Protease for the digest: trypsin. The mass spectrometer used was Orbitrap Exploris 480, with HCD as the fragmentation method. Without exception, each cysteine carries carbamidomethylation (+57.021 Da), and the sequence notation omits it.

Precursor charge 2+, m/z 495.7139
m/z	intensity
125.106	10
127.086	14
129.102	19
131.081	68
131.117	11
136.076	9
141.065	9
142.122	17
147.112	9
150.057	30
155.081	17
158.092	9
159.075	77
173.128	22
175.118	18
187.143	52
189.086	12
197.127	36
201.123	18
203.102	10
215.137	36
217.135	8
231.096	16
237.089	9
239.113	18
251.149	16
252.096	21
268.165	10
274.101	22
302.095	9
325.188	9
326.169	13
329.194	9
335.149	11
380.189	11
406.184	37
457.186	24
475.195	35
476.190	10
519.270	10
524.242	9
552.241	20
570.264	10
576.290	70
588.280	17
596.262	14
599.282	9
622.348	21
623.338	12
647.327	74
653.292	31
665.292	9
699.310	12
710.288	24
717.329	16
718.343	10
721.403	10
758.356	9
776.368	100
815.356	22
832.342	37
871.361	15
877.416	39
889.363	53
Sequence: TGDEIHTSM
Match probability: 99%
Other contenders: none in contention
Modifications: none; Elemental formula: C39H63N11O17S; Theoretical neutral mass: 989.4124 Da; Precursor mass error: +0.8 ppm; Matched intensity: 34%; Bonds covered: 8 of 8; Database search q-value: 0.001; Measured neutral mass: 989.413 Da; Cleavage: one end was not made by the enzyme; Stretches of unproven order: none
Annotation: y1+ 150.06, y2+ 237.09, y4+ 475.20, y5+ 588.28, y6+ 717.33, y7+ 832.34, y8+ 889.36, b2+ 159.08, b3+ 274.10, b6+ 653.29, y4-H2O+ 457.19, y5-H2O+ 570.26, y6-H2O+ 699.31, y8-H2O+ 871.36, b2-H2O+ 141.07, a2+ 131.08, int GDE 302.10, int EIH 380.19